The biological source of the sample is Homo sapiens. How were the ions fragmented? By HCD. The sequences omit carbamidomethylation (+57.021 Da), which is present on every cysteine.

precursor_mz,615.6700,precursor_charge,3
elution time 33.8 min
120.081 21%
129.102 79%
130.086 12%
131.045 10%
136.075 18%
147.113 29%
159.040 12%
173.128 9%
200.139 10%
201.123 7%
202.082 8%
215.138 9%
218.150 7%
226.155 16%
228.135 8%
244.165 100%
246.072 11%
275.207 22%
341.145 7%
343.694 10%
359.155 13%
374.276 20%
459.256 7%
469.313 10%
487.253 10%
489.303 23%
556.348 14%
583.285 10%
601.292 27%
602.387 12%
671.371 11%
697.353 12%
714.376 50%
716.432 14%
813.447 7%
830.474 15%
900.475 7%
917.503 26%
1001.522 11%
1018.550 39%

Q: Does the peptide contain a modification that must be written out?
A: The answer is yes: carbamylation on the N-terminus.

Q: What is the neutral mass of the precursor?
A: (m/z − 1.00728) × 3 = 1843.988 Da.

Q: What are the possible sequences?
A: {"[Carbamyl]-DSLKNILTSNNIDVKK": "90%"}

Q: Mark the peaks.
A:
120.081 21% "unassigned"
129.102 79% "y1-H2O"
130.086 12% "y1-NH3"
131.045 10% "a1"
136.075 18% "unassigned"
147.113 29% "y1"
159.040 12% "b1"
173.128 9% "SL-CO internal"
200.139 10% "NI-CO internal"
201.123 7% "SL internal"
202.082 8% "SN internal"
215.138 9% "LT internal"
218.150 7% "unassigned"
226.155 16% "unassigned"
228.135 8% "NI internal"
244.165 100% "unassigned"
246.072 11% "b2"
275.207 22% "y2"
341.145 7% "b3-H2O"
343.694 10% "unassigned"
359.155 13% "b3"
374.276 20% "y3"
459.256 7% "y8²⁺"
469.313 10% "LKNI internal"
487.253 10% "b4"
489.303 23% "y4"
556.348 14% "unassigned"
583.285 10% "b5-H2O"
601.292 27% "b5"
602.387 12% "y5"
671.371 11% "y12-NH3²⁺"
697.353 12% "b6-NH3"
714.376 50% "b6"
716.432 14% "y6"
813.447 7% "y7-NH3"
830.474 15% "y7"
900.475 7% "y8-NH3"
917.503 26% "y8"
1001.522 11% "y9-NH3"
1018.550 39% "y9"